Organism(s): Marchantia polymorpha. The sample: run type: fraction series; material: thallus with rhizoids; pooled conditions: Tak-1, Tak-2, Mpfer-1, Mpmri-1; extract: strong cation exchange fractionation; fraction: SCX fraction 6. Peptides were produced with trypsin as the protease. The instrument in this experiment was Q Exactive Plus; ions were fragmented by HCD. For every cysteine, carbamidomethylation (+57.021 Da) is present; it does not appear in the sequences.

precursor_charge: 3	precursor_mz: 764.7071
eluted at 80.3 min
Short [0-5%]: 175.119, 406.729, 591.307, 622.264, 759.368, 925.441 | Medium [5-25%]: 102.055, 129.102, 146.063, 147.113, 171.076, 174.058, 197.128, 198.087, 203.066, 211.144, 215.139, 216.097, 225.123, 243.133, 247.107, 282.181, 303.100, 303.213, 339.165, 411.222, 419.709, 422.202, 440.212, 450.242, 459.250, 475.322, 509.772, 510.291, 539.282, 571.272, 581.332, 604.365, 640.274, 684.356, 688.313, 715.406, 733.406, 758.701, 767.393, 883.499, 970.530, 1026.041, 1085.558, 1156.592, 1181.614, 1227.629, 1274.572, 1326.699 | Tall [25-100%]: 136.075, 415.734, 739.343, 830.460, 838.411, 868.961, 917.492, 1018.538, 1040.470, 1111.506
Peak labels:
136.075 imm Y
830.460 y7
1111.506 b10
415.734 y7 2+
917.492 y8
1018.538 y9
1040.470 b9
838.411 b7
739.343 b6
459.250 y8 2+
215.139 internal EL-CO
1274.572 b11
174.058 b1
303.100 b2
640.274 b5
419.709 b7 2+
571.272 internal PEESK
147.113 y1
688.313 b12 2+
475.322 y4
102.055 imm E
129.102 y1-H2O
146.063 a1
733.406 y6
604.365 y5
684.356 internal PEESKL
758.701 precursor-H2O 3+
243.133 internal EL
203.066 internal SD
225.123 internal EL-H2O
509.772 y9 2+
450.242 y8-H2O 2+
591.307 y10 2+
406.729 y7-H2O 2+
925.441 b8
622.264 b5-H2O
Ranked matches: {"[Acetyl]-MELSHVVSDAYTSPEESKLK": "almost certain"}
PTMs: acetylation on the N-terminus
Elemental formula: C99H158N24O36S
Calculated monoisotopic mass: 2291.0991 Da
Precursor mass error: +0.1 ppm